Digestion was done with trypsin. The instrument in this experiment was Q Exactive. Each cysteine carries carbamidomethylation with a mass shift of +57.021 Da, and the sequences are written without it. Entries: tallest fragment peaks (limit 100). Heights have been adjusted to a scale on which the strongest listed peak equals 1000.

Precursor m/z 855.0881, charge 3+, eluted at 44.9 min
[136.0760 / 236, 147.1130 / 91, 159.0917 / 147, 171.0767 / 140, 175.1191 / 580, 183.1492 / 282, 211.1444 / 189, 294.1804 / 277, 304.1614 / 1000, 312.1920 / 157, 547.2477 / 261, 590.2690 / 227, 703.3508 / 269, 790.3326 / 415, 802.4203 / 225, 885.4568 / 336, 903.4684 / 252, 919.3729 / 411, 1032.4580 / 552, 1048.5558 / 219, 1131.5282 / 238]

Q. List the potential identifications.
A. SLDHHIVTPLTSMVIENEAGDER, high, 99%

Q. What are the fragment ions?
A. 175.1191 [y1], 183.1492 [internal-PL-28], 211.1444 [internal-PL], 294.1804 [internal-TPL-18], 304.1614 [y2], 312.1920 [internal-TPL], 547.2477 [y5], 590.2690 [b5], 703.3508 [b6], 790.3326 [y7], 802.4203 [b7], 885.4568 [b8-18], 903.4684 [b8], 919.3729 [y8], 1032.4580 [y9], 1131.5282 [y10]

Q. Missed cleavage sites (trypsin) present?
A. None.

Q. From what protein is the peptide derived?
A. Inter-alpha-trypsin inhibitor heavy chain 2 (ITIH2, F7DAF6), residues 616 to 638.

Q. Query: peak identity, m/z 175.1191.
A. The signal at m/z 175.1191 is annotated y1: the last residue (R), charge 1+.